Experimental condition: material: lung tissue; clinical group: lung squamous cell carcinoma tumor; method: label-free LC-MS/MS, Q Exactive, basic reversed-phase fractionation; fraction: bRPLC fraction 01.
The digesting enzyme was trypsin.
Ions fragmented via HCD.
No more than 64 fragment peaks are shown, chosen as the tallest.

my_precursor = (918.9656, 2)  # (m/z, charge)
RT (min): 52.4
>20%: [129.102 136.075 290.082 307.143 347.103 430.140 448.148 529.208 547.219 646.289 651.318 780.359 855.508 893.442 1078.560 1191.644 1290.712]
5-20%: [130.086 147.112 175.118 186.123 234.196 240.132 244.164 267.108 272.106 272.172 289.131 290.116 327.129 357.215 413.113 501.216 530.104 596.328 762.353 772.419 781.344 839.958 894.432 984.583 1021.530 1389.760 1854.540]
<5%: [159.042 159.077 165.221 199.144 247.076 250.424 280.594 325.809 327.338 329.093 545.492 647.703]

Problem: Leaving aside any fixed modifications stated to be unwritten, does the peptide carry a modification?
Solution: Yes, the peptide bears carbamylation on the N-terminus and carbamidomethylation on C16.

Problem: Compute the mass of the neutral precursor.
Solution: In daltons, 1835.917, from (m/z − 1.00728) × 2.

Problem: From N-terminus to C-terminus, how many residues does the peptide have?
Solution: 17 residues in total.

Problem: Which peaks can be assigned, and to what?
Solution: y(1) 147.11, y(2) 307.14, y(6) 651.32, y(7) 780.36, y(8) 893.44, y(9) 1021.53, y(10) 1078.56, y(11) 1191.64, y(11)^2 596.33, y(12) 1290.71, y(16)^2 839.96, b(1) 159.04, b(2) 290.08, b(3) 347.10, b(4) 448.15, b(5) 547.22, b(6) 646.29, y(1)-H2O 129.10, y(1)-NH3 130.09, y(2)-H2O 289.13, y(2)-NH3 290.12, y(7)-H2O 762.35, b(3)-H2O 329.09, b(4)-H2O 430.14, b(5)-H2O 529.21, int(GT) 159.08, int(GK) 186.12, int(VV) 199.14, int(GTVV) 357.22

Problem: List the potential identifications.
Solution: [Carbamyl]-DMGTVVLGKLESGSIC[Carbamidomethyl]K (99%)

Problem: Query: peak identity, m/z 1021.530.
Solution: The identity of the m/z 1021.530 peak is y(9): the last 9 residues (KLESGSICK), charge 1+.

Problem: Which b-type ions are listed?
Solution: b1, b2, b3, b4, b5 and b6.